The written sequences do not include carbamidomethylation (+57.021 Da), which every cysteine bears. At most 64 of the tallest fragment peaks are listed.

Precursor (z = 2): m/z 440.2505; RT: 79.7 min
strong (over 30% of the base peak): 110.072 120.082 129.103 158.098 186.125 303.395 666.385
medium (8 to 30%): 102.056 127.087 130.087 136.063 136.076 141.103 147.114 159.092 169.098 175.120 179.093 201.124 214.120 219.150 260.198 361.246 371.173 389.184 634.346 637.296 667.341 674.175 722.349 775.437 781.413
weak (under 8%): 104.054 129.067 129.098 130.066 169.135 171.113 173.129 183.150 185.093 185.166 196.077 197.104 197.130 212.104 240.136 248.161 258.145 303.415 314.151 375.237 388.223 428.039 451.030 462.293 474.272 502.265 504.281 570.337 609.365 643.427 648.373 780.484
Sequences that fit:
  NVGFTTLK [0.99]
Modifications: none; Precursor mass error: +0.3 ppm; Intensity explained: 42%; Bonds covered: 6 of 7; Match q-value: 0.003
Fragment ions: y1 (147.114); y2 (260.198); y3 (361.246); y4 (462.293); y5 (609.365); y6 (666.385); b2 (214.120); y1-H2O (129.103); y1-NH3 (130.087); y6-H2O (648.373); a2 (186.125); imm F (120.082)

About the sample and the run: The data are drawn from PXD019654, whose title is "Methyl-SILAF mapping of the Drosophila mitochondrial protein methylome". Sample origin: Drosophila melanogaster. The protease used was trypsin. MS/MS fragmentation: HCD.